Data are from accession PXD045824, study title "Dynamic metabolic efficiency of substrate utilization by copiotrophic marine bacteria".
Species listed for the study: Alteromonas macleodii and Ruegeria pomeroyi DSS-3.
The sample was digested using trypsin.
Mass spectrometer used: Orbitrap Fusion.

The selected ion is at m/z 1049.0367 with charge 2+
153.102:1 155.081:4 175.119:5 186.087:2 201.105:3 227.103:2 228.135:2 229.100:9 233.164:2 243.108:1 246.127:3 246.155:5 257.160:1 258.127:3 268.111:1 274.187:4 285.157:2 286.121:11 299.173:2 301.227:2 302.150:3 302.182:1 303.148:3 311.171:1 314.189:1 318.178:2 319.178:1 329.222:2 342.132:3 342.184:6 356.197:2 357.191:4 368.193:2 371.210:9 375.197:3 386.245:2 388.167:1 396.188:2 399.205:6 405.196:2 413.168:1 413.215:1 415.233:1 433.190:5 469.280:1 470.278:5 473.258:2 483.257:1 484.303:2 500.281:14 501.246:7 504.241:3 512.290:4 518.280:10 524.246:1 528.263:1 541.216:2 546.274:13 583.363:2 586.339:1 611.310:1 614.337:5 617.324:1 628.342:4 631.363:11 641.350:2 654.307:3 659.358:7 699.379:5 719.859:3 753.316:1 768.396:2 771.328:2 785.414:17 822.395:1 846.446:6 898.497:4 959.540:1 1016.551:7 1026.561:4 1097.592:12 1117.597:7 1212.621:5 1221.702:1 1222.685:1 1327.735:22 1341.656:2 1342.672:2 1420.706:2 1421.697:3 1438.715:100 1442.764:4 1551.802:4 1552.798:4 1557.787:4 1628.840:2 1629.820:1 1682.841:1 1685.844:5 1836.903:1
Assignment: LFGPMIPEDAQLPAIEEAR (0.99)
PTMs: none
Molecular formula: C94H149N23O29S
Theoretical neutral mass: 2096.0612 Da
Precursor error: -1.1 ppm
Bonds covered: 16 of 18
Measured neutral mass: 2096.059 Da
Stretches of unproven order: L1-F2, P13-A14
Fragment matches: 155.081 [internal-GP], 175.119 [y1], 201.105 [internal-PM-CO], 227.103 [internal-PE], 229.100 [internal-PM], 233.164 [a2], 246.155 [y2], 286.121 [internal-GPM], 302.150 [internal-FGP], 318.178 [b3], 342.184 [internal-PMI], 357.191 [y3-H2O], 375.197 [y3], 399.205 [internal-GPMI], 413.168 [internal-PEDA], 415.233 [b4], 433.190 [internal-FGPM], 504.241 [y4], 518.280 [a5], 528.263 [b5-H2O], 546.274 [b5], 617.324 [y5], 631.363 [a6], 641.350 [b6-H2O], 654.307 [internal-PEDAQL], 659.358 [b6], 719.859 [y13^2], 785.414 [y7], 898.497 [y8], 1026.561 [y9], 1097.592 [y10], 1212.621 [y11], 1341.656 [y12], 1420.706 [y13-H2O], 1421.697 [y13-NH3], 1438.715 [y13], 1551.802 [y14], 1552.798 [y14 iso1], 1682.841 [y15], 1836.903 [y17]
Probable second peptide in the scan: GGLGQGADDPLTGLFAQPEVR/2 at m/z 1049.53, with 228.135 [b3], 274.187 [y2], 285.157 [b4], 413.215 [b5], 500.281 [y4], 628.342 [y5], 699.379 [y6], 771.328 [b9], 846.446 [y7], 1016.551 [y9], 1117.597 [y10], 1327.735 [y12], 1442.764 [y13], 1557.787 [y14], 1685.844 [y16]